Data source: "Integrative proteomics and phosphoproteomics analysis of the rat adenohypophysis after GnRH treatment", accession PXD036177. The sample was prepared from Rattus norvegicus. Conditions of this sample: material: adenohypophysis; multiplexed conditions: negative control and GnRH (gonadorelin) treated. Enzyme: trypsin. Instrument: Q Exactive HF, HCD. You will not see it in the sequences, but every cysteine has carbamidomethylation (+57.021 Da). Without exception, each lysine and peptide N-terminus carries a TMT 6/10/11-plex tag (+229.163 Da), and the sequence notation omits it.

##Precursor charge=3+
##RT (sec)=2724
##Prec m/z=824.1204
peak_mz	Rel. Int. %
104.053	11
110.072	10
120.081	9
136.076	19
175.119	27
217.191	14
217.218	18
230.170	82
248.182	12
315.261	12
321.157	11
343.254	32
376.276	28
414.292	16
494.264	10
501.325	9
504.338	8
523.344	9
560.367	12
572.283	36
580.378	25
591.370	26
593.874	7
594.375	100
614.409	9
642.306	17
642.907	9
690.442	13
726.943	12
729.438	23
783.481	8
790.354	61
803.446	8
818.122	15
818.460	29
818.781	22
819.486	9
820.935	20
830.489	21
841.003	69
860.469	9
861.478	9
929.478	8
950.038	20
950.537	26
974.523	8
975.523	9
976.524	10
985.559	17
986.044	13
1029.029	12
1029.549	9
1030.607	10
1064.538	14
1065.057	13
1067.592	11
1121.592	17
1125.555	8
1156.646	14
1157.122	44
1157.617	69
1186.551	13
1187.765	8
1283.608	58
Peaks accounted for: y1 at 175.119 | y4 at 572.283 | y5 at 790.354 | y9 at 1186.551 | y10 at 1283.608 | y10++ at 642.306 | y11++ at 820.935 | y15++ at 1029.029 | y16++ at 1064.538 | b1 at 343.254 | b2 at 414.292 | b3 at 501.325 | b4 at 614.409 | b6 at 830.489 | b7++ at 594.375 | b8++ at 642.907 | b10++ at 726.943 | b11++ at 783.481 | b12++ at 841.003 | b13++ at 950.038 | b14++ at 985.559 | y2-NH3 at 321.157 | a1 at 315.261 | parent-H2O+++ at 818.122 | internal PPAID at 494.264 | imm(Y) at 136.076 | cleaved tag at 230.170 | parent-H2O+++ isotope at 818.460 | b13++ isotope at 950.537
First choice: LASLSEKPPAIDW[Dioxidation]AYYR, probability 90%
PTMs: dioxidation on W13 | Chemical formula: C109[13C]8H178N24[15N]2O32 | Theoretical neutral mass: 2469.3310 Da | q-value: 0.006 | Residues the ladder does not order: S5-E6, P9-A10